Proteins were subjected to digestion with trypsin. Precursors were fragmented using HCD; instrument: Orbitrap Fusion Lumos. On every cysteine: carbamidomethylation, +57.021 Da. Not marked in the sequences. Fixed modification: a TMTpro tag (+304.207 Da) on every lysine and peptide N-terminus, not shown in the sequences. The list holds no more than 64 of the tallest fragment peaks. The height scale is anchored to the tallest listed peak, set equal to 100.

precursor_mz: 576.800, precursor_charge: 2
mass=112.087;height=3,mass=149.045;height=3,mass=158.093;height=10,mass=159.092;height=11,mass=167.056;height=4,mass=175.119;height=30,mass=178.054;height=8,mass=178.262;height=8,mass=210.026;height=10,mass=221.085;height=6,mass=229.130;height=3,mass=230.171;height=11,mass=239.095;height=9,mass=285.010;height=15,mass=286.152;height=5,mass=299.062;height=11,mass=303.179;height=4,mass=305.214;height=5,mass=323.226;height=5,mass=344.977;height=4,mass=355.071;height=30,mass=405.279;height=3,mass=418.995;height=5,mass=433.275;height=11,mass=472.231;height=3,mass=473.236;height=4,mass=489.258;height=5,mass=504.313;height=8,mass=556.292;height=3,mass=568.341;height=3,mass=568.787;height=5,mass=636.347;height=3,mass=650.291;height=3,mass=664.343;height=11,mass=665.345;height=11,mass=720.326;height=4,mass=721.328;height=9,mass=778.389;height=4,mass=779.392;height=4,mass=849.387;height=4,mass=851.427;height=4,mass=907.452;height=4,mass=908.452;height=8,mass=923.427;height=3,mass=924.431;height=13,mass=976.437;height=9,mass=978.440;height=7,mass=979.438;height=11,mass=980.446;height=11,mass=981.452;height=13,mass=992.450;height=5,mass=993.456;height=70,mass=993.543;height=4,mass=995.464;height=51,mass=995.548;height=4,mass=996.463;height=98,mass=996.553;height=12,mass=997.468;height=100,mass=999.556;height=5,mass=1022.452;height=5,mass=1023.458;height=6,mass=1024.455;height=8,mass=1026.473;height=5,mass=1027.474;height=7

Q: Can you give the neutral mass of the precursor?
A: 1151.585 Da, i.e. (m/z − 1.00728) × 2.

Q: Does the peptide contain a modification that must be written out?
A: Modifications to report: none.

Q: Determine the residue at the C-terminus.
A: R, that is, arginine.

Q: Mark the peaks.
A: 175.119 = y1 +R | 303.179 = y3 +GA | 489.258 = y4 +W | 720.326 = y6 +AC | 433.275 = b1 +Q | 504.313 = b2 +A | 664.343 = b3 +C | 907.452 = b5 +WG | 158.093 = y1-NH3 | 229.130 = y2-NH3 | 286.152 = y3-NH3 | 472.231 = y4-NH3 | 405.279 = a1 | 636.347 = a3 | 112.087 = imm(R-NH3) | 159.092 = imm(W) | 305.214 = intact tag

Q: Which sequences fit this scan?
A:
1. QACWGAR (99%)

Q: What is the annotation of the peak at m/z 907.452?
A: It is b5 at m/z 907.452: the first 5 residues (QACWG), charge 1+.

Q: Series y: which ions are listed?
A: y1, y3, y4 and y6.

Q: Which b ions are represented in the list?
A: b1, b2, b3 and b5.

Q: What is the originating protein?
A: Cytochrome c oxidase assembly factor 6 homolog (Coa6, Q8BGD8), residues 10 to 16.